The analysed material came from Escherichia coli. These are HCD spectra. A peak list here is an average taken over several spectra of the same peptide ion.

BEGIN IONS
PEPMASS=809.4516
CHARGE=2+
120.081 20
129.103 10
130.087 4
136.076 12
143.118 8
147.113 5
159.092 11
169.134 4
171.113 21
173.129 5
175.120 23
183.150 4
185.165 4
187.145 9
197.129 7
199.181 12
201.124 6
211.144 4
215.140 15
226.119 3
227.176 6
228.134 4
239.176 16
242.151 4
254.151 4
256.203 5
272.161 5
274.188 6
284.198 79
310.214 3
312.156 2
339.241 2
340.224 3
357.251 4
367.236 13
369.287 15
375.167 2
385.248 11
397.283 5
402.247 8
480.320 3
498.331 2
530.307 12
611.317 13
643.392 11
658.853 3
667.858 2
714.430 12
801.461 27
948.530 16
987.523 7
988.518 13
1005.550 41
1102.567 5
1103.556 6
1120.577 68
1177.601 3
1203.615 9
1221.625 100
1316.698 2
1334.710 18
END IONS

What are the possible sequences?
1) IGIITN(deam)GFSALQQVR (prob. 99%)

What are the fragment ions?
120.081: F immonium
143.118: a2
171.113: b2
175.120: y1
187.145: int IT-28
197.129: int IT-18
199.181: int II-28
215.140: int IT
227.176: int II
228.134: int QV
242.151: int LQ
254.151: int SAL-18
256.203: a3
272.161: int SAL
274.188: y2
284.198: b3
369.287: a4
385.248: int GIIT
397.283: b4
402.247: y3
480.320: b5-18
498.331: b5
530.307: y4
611.317: y11^2
643.392: y5
658.853: y12-18^2
667.858: y12^2
714.430: y6
801.461: y7
948.530: y8
988.518: y9-17
1005.550: y9
1102.567: y10-18
1103.556: y10-17
1120.577: y10
1203.615: y11-18
1221.625: y11
1316.698: y12-18
1334.710: y12